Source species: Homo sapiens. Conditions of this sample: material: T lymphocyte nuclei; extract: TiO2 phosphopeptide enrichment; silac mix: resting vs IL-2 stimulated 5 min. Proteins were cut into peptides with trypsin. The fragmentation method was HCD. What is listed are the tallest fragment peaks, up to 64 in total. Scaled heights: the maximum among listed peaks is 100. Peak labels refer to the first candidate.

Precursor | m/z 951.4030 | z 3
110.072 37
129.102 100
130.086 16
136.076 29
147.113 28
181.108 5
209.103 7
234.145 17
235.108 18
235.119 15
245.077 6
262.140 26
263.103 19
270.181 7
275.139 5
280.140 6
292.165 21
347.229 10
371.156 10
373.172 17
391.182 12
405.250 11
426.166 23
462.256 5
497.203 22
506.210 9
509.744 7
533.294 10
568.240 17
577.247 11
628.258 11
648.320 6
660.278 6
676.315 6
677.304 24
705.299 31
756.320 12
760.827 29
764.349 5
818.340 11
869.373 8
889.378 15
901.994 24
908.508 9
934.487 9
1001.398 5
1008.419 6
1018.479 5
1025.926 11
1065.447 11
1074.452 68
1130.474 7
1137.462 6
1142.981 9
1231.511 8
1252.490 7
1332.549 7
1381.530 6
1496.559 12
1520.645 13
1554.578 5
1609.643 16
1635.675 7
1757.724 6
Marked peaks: 147.11 y1; 262.14 y2; 391.18 y3; 506.21 y4; 577.25 y5; 676.32 y6; 1018.48 y9; 509.74 y9^2+; 1520.65 y14; 760.83 y14^2+; 1635.68 y15; 818.34 y15^2+; 1025.93 y20^2+; 1074.45 y21^2+; 1142.98 y22^2+; 263.10 b2; 426.17 b3; 497.20 b4; 568.24 b5; 705.30 b6; 889.38 b8; 1332.55 b13; 1231.51 b24^2+; 129.10 y1-H2O; 130.09 y1-NH3; 373.17 y3-H2O; 1065.45 y21-H2O^2+; 235.11 a2; 677.30 a6; 181.11 internal-AH-CO; 209.10 internal-AH; 235.12 internal-HP; 245.08 internal-ED; 280.14 internal-AAH; 371.16 internal-PSAD; 110.07 imm(H); 136.08 imm(Y)
Assignment: DFYAAHPSADAAN[Deamidated]GSNEDRGEVADEDK
Probability correct: 99%
Mass error: +2.3 ppm | Protein match: Polycomb complex protein BMI-1 (BMI1, P35226) | Species: Homo sapiens | Measured neutral mass: 2851.187 Da | Residues whose order the peaks leave open: D1-F2, A9-A12, G14-D18, R19-E21